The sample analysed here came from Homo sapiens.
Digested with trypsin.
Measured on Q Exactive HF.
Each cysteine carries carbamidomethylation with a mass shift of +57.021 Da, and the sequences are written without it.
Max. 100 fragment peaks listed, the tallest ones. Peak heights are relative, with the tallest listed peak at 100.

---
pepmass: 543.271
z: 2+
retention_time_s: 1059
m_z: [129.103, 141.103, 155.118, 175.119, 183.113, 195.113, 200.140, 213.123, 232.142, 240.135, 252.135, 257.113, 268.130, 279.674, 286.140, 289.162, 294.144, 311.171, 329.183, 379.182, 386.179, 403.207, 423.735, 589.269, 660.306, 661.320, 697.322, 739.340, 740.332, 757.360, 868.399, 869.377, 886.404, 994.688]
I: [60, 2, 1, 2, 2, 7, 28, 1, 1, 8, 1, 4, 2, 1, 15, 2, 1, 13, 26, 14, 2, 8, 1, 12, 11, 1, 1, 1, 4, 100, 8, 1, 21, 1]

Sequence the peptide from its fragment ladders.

The precursor ion at m/z 543.271 carries charge 2+, so its neutral mass is 1084.527 Da.

y ladder, read from the C-terminal end, beginning with water plus a proton (19.018):
y1 175.119: +156.101 = R
y2 232.142: +57.023 = G
y3 289.162: +57.020 = G
y4 403.207: +114.045 = N
y? 589.269: +186.062 = a mass that would fit W, or A + D, or E + G
y? 660.306: +71.037 = A
y? 757.360: +97.054 = P
y? 886.404: +129.044 = E
Gap between the last y ion and the whole peptide (MH+): 199.13 = a mass that would fit A + K

Here is the b series, read from the N-terminus and starting from a proton (1.007):
b2 200.140: +199.133 = a mass that would fit A + K
b3 329.183: +129.043 = E

That gives [199.133 Da]EPA[186.062 Da]NGGR; these steps do not settle the rest.

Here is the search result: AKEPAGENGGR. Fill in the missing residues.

199.133 Da is AK, whose residues add up to 199.132.
186.062 Da is GE, whose residues add up to 186.064.
Total: 1084.526 Da calculated, 1084.527 Da from the precursor.

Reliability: 99%
Ions assigned: 757.360 y8; 200.140 b2; 329.183 b3; 886.404 y9; 379.182 y8²⁺; 311.171 b3-H2O; 589.269 y6; 660.306 y7; 868.399 y9-H2O; 240.135 b5-H2O²⁺; 403.207 y4; 740.332 y8-NH3; 183.113 b2-NH3; 289.162 y3; 386.179 y4-NH3; 175.119 y1; 869.377 y9-NH3; 232.142 y2